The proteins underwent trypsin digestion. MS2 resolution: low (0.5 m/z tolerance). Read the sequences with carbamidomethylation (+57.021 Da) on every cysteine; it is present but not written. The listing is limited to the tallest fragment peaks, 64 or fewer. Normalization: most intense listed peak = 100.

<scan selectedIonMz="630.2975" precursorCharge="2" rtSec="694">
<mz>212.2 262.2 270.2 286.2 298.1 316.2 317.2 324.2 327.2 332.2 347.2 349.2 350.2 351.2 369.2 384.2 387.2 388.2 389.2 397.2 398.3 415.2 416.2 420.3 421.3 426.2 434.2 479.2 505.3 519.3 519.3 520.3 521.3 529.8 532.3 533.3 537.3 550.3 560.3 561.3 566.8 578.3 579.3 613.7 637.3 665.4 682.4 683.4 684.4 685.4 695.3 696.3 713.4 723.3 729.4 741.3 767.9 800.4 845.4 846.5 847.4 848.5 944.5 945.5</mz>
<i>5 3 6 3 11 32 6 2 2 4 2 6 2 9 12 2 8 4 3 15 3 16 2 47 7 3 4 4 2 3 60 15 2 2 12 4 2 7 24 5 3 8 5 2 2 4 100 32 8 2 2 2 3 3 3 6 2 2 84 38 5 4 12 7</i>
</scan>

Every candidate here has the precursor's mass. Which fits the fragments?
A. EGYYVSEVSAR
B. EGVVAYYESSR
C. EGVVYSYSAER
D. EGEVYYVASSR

D = EGEVYYVASSR. Ion matches (b and y): 4 for A, 4 for B, 2 for C and 12 for D.

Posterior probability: 99%
Peak identities:
mz,ion
262.2,y2
298.1,b3-H2O
316.2,b3
332.2,y3-NH3
349.2,y3
387.2,a4
397.2,b4-H2O
398.3,b4-H2O iso1
415.2,b4
416.2,b4 iso1
420.3,y4
421.3,y4 iso1
519.3,y5
520.3,y5 iso1
537.3,y9 2+
550.3,a5
560.3,b5-H2O
561.3,b5-H2O iso1
578.3,b5
665.4,y6-NH3
682.4,y6
683.4,y6 iso1
713.4,a6
723.3,b6-H2O
741.3,b6
845.4,y7
846.5,y7 iso1
944.5,y8
945.5,y8 iso1